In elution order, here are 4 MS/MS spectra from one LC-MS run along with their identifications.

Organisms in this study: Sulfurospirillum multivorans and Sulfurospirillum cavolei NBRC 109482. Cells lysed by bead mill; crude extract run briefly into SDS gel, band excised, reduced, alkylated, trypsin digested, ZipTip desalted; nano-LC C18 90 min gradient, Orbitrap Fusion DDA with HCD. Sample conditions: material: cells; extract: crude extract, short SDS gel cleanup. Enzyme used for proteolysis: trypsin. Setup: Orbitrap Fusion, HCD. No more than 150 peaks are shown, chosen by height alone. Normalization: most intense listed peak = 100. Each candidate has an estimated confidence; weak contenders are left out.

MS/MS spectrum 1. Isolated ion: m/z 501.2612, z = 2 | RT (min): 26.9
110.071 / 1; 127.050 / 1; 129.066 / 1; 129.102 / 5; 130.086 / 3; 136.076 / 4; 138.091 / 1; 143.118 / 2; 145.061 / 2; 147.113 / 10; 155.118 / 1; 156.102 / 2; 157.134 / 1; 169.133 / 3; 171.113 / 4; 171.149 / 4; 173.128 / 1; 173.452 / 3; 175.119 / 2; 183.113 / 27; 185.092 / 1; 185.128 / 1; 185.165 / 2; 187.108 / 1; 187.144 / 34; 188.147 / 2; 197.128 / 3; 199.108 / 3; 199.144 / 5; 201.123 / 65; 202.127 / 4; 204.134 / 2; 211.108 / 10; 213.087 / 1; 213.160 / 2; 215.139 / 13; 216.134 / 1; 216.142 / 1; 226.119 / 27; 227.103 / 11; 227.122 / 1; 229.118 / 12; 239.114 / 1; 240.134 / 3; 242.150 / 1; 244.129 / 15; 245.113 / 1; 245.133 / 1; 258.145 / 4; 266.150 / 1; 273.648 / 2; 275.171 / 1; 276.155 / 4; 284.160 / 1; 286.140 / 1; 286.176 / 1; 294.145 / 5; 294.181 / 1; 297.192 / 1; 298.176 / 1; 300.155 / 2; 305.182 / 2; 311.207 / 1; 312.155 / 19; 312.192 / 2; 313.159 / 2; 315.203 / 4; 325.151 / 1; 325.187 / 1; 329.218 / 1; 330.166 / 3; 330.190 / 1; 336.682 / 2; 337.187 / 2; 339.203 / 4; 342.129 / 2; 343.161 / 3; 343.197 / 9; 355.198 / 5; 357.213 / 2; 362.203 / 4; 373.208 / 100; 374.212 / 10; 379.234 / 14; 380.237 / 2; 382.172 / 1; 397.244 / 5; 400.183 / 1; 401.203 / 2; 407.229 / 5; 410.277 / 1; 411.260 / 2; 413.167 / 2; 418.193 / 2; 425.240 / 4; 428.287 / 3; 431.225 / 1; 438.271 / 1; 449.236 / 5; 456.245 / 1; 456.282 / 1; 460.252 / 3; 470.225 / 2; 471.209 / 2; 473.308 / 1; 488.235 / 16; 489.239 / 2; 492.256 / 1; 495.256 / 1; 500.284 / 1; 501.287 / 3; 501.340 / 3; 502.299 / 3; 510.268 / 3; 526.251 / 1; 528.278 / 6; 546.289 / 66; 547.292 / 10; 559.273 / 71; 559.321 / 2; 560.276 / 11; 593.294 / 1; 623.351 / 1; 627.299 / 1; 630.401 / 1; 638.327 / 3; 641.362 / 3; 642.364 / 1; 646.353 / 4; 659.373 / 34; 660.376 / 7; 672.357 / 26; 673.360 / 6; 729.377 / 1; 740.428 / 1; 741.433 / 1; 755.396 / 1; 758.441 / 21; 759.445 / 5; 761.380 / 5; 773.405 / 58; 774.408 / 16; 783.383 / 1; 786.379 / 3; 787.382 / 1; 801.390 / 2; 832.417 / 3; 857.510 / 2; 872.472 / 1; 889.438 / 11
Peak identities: 129.102 is y1-H2O; 130.086 is y1-NH3; 147.113 is y1; 157.134 is internal IA-CO; 185.092 is internal DP-CO; 185.128 is internal IA; 187.144 is internal TI-CO; 188.147 is internal TI-CO M+1; 197.128 is internal TI-H2O; 199.108 is internal PE-CO; 201.123 is a2; 202.127 is a2 M+1; 211.108 is b2-H2O; 213.087 is internal DP; 215.139 is internal TI; 216.142 is internal TI M+1; 227.103 is internal PE; 229.118 is b2; 258.145 is y2-H2O; 276.155 is y2; 286.176 is internal TIA; 300.155 is internal IAD; 312.155 is b3-H2O; 313.159 is b3-H2O M+1; 330.166 is b3; 336.682 is y6++; 342.129 is internal DPE; 355.198 is y3-H2O; 373.208 is y3; 374.212 is y3 M+1; 401.203 is internal TIAD; 413.167 is internal ADPE; 425.240 is b4-H2O; 470.225 is y4-H2O; 471.209 is y4-NH3; 488.235 is y4; 489.239 is y4 M+1; 492.256 is parent-H2O++; 559.273 is y5; 560.276 is y5 M+1; 672.357 is y6; 673.360 is y6 M+1; 755.396 is y7-H2O; 773.405 is y7; 774.408 is y7 M+1; 872.472 is y8
Peptide call: EVTIADPEK
Posterior probability: 99%
Close rivals: none found
Likely interfering peptide: GSVVLPSGTGK, charge 2, m/z 501.28; its peaks: 145.061 is b2; 204.134 is y2; 244.129 is b3; 305.182 is y3; 343.197 is b4; 362.203 is y4; 449.236 is y5; 456.282 is b5; 546.289 is y6; 659.373 is y7; 758.441 is y8; 857.510 is y9

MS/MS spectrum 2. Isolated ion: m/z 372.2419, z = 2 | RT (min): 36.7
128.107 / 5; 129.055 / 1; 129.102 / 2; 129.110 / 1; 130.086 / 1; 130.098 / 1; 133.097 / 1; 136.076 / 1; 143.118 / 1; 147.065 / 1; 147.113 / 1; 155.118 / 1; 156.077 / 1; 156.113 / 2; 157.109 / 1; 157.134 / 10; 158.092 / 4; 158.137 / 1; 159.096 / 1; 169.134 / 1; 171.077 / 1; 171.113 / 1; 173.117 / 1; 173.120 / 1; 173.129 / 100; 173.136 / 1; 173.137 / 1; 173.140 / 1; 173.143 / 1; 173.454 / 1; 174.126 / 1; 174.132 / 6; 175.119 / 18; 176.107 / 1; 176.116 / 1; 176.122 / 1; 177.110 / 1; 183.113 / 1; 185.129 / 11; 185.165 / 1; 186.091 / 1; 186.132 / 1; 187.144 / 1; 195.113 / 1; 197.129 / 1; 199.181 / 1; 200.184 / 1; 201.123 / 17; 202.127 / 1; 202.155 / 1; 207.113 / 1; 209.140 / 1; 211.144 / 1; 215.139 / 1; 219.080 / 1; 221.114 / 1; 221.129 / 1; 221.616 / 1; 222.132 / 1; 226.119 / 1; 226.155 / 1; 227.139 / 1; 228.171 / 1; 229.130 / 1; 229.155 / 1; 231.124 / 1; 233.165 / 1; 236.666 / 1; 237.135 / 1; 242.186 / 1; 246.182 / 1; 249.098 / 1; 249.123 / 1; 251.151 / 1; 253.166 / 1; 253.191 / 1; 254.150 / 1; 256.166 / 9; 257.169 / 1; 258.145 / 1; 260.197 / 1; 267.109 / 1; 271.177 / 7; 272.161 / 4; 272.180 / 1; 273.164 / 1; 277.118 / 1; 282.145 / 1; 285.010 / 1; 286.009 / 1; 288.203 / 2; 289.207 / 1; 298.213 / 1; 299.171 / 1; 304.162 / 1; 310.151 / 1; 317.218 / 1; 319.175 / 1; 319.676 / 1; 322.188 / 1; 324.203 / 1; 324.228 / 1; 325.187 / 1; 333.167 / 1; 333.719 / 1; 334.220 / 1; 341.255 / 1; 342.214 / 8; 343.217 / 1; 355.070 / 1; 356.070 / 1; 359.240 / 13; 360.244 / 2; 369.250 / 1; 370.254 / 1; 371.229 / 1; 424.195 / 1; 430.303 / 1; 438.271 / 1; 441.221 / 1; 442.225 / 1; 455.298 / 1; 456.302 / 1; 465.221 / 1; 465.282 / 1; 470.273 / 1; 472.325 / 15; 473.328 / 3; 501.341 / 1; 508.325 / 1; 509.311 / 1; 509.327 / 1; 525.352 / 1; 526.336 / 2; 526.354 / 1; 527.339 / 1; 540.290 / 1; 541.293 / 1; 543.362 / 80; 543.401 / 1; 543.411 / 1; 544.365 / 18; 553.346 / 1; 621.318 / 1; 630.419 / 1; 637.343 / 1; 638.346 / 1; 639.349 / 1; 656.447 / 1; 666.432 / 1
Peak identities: 157.109 is y1-H2O; 157.134 is internal IA-CO; 158.092 is y1-NH3; 158.137 is internal IA-CO M+1; 159.096 is y1-NH3 M+1; 173.129 is a2; 175.119 is y1; 176.122 is y1 M+1; 183.113 is b2-H2O; 185.129 is internal IA; 186.132 is internal IA M+1; 201.123 is b2; 202.127 is b2 M+1; 236.666 is y4++; 254.150 is b3-H2O; 256.166 is internal AIA; 257.169 is internal AIA M+1; 271.177 is y2-NH3; 272.161 is b3; 272.180 is y2-NH3 M+1; 273.164 is b3 M+1; 288.203 is y2; 289.207 is y2 M+1; 298.213 is internal IAI; 342.214 is y3-NH3; 343.217 is y3-NH3 M+1; 359.240 is y3; 360.244 is y3 M+1; 369.250 is internal IAIA; 370.254 is internal IAIA M+1; 438.271 is b5-H2O; 455.298 is y4-NH3; 456.302 is y4-NH3 M+1; 472.325 is y4; 473.328 is y4 M+1; 526.336 is y5-NH3; 527.339 is y5-NH3 M+1; 543.362 is y5; 544.365 is y5 M+1; 656.447 is y6
Peptide call: SIAIALR
Posterior probability: 99%
Close rivals: none found

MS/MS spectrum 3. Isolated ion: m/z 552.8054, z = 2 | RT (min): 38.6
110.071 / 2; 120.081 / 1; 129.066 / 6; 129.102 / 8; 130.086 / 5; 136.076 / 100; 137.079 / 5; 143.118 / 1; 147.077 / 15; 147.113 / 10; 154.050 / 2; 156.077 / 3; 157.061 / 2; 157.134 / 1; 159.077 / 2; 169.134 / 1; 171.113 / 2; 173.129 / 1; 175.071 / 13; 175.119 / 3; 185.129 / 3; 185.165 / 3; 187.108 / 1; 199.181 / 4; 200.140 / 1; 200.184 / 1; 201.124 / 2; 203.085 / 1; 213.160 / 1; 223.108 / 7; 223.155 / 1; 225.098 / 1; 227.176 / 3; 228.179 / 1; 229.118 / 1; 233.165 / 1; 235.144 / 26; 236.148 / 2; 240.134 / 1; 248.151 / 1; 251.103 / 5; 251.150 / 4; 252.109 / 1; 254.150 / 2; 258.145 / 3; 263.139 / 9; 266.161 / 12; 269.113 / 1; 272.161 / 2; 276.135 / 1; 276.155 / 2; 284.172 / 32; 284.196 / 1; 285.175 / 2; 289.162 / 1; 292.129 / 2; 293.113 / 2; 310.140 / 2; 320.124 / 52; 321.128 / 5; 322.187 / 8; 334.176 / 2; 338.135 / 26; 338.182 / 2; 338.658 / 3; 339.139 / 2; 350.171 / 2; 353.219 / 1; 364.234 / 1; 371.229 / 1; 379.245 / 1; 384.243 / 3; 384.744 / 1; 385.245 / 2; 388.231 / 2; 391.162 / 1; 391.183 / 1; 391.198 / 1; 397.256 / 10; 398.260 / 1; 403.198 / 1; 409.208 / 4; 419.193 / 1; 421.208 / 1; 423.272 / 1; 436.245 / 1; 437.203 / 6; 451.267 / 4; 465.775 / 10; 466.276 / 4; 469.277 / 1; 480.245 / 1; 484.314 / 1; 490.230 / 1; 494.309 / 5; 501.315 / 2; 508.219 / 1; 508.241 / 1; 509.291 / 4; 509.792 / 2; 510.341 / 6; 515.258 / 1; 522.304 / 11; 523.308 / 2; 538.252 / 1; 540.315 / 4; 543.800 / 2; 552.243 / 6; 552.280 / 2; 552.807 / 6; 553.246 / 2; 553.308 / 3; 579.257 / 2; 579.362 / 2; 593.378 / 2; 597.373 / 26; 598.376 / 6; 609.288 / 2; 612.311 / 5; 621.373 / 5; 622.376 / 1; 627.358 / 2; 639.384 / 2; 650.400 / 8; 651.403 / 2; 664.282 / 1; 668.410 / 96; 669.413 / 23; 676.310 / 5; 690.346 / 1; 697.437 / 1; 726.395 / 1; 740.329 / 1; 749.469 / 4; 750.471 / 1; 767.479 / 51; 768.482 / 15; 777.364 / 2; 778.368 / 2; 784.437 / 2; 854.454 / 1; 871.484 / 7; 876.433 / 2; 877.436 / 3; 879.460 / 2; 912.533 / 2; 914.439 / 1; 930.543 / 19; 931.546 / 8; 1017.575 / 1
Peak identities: 110.071 is immonium H; 129.102 is y1-H2O; 130.086 is y1-NH3; 136.076 is immonium Y; 137.079 is immonium Y M+1; 143.118 is internal VA-CO; 147.077 is a2; 147.113 is y1; 157.061 is b2-H2O; 159.077 is internal AS; 171.113 is internal VA; 173.129 is internal SL-CO; 175.071 is b2; 199.181 is internal LL-CO; 200.184 is internal LL-CO M+1; 201.124 is internal SL; 223.108 is internal SY-CO; 223.155 is internal LH-CO; 227.176 is internal LL; 235.144 is internal YV-CO; 236.148 is internal YV-CO M+1; 240.134 is internal VAS-H2O; 251.103 is internal SY; 251.150 is internal LH; 254.150 is internal ASL-H2O; 258.145 is internal VAS; 263.139 is internal YV; 266.161 is y2-H2O; 272.161 is internal ASL; 284.172 is y2; 285.175 is y2 M+1; 310.140 is a3; 320.124 is b3-H2O; 321.128 is b3-H2O M+1; 334.176 is internal YVA; 338.135 is b3; 339.139 is b3 M+1; 350.171 is internal SYV; 364.234 is internal LLH; 371.229 is internal VASL; 379.245 is y3-H2O; 384.243 is y7++; 384.744 is y7++ M+1; 385.245 is internal ASLL; 397.256 is y3; 398.260 is y3 M+1; 409.208 is a4; 419.193 is b4-H2O; 421.208 is internal SYVA; 437.203 is b4; 451.267 is internal SLLH; 465.775 is y8++; 466.276 is y8++ M+1; 480.245 is a5; 490.230 is b5-H2O; 508.241 is b5; 509.291 is y9++; 509.792 is y9++ M+1; 510.341 is y4; 543.800 is parent-H2O++; 552.807 is parent++; 553.308 is parent++ M+1; 579.362 is y5-H2O; 597.373 is y5; 598.376 is y5 M+1; 650.400 is y6-H2O; 651.403 is y6-H2O M+1; 668.410 is y6; 669.413 is y6 M+1; 690.346 is b7-H2O; 749.469 is y7-H2O; 750.471 is y7-H2O M+1; 767.479 is y7; 768.482 is y7 M+1; 912.533 is y8-H2O; 930.543 is y8; 931.546 is y8 M+1; 1017.575 is y9
Peptide call: SSYVASLLHK
Posterior probability: 99%
Close rivals: none found
Likely interfering peptide: GAFISHIAGQPADM(ox)AR, charge 3, m/z 553.27; its peaks: 129.066 is b2; 175.119 is y1; 276.135 is b3; 508.219 is y4; 579.257 is y5; 676.310 is y6; 726.395 is b7; 854.454 is b9

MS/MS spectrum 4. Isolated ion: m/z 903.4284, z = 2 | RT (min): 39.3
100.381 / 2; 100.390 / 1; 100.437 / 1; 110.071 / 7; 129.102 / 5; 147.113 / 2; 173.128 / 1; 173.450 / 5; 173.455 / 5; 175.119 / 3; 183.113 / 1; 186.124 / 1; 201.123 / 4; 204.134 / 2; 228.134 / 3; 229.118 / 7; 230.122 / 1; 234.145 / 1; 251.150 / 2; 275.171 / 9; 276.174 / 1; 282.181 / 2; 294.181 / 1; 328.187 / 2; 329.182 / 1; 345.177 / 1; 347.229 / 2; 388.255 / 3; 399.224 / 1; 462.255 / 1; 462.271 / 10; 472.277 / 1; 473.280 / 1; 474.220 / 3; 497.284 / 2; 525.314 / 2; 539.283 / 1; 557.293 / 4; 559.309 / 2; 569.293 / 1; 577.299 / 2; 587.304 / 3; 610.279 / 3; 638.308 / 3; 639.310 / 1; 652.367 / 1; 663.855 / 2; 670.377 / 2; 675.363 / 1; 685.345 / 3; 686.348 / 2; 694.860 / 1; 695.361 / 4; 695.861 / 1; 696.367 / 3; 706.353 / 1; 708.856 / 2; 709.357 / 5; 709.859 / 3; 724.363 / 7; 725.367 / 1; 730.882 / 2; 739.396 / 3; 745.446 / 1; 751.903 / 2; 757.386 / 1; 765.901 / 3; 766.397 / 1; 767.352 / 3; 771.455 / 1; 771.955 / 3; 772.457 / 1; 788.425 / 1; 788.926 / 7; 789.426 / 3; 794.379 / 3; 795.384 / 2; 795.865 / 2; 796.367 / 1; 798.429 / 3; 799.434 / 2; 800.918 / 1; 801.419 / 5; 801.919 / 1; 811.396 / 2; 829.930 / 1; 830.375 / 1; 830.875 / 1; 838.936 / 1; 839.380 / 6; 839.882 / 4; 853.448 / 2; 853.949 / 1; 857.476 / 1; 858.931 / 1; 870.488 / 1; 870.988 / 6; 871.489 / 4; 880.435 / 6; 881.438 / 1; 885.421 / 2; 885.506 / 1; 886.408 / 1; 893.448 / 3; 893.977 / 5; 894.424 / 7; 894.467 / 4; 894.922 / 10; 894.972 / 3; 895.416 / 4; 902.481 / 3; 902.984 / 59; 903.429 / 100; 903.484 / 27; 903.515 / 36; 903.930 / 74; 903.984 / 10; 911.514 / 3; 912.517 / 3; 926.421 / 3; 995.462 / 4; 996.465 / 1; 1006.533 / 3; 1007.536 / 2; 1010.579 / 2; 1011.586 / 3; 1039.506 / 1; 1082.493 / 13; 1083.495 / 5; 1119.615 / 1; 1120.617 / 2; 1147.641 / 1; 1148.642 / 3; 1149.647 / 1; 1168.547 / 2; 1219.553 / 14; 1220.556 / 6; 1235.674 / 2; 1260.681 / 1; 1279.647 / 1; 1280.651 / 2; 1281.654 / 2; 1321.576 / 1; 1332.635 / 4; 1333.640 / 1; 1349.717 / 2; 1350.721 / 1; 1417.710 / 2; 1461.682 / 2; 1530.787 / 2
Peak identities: 110.071 is immonium H; 175.119 is y1; 345.177 is b3; 474.220 is b4; 559.309 is a5; 569.293 is b5-H2O; 587.304 is b5; 610.279 is y10++; 638.308 is y5; 639.310 is y5 M+1; 696.367 is a6; 706.353 is b6-H2O; 724.363 is b6; 725.367 is b6 M+1; 767.352 is y6; 795.865 is y13++; 796.367 is y13++ M+1; 811.396 is b7; 830.375 is y14-H2O++; 830.875 is y14-H2O++ M+1; 839.380 is y14++; 839.882 is y14++ M+1; 880.435 is y7; 881.438 is y7 M+1; 894.424 is parent-H2O++; 894.922 is parent-NH3++; 895.416 is parent-NH3++ M+1; 903.429 is parent++; 903.930 is parent++ M+1; 926.421 is b8; 995.462 is y8; 996.465 is y8 M+1; 1039.506 is b9; 1082.493 is y9; 1083.495 is y9 M+1; 1168.547 is b10; 1219.553 is y10; 1220.556 is y10 M+1; 1332.635 is y11; 1333.640 is y11 M+1; 1461.682 is y12
Peptide call: KSEELHSDIEFANMR
Posterior probability: 99%
Close rivals: none found